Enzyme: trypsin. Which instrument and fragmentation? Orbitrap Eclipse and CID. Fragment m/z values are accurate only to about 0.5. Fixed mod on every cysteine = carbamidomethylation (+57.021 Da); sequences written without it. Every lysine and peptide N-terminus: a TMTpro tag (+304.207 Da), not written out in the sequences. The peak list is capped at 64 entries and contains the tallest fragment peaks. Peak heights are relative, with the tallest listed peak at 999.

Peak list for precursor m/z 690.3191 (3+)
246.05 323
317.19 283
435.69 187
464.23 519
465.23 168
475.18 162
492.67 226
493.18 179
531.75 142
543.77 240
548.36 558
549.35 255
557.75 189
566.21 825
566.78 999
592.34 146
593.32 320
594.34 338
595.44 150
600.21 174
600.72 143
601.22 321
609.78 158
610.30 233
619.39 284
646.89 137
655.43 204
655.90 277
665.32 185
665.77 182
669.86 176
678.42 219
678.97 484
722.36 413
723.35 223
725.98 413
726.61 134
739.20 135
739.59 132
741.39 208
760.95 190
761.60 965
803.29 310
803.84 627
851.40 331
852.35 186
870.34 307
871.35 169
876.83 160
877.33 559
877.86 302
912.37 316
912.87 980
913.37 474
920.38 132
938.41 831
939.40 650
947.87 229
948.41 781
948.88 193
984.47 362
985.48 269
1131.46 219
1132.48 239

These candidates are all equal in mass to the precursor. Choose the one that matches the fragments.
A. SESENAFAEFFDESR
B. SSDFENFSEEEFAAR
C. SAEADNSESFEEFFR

SSDFENFSEEEFAAR, labeled B. Ion types: b and y; matched: 3 for A, 13 for B and 3 for C.

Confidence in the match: very high
Explained peaks:
ion	m/z
b13++	912.87
y8	938.41
b7++ or a3	566.21
b14++	948.41
b11++	803.84
b12++	877.33
y4	464.23
y6	722.36
b6	984.47
b3	594.34
y7	851.40
y2	246.05
y5	593.32
b5	870.34
y3	317.19
y11-H2O++	655.90
b6 M+1	985.48
b7	1131.46
b4	741.39
y7 M+1	852.35
y10++	600.21
b5 M+1	871.35
y4 M+1	465.23
b8++	609.78
b3 M+1	595.44
y8-H2O	920.38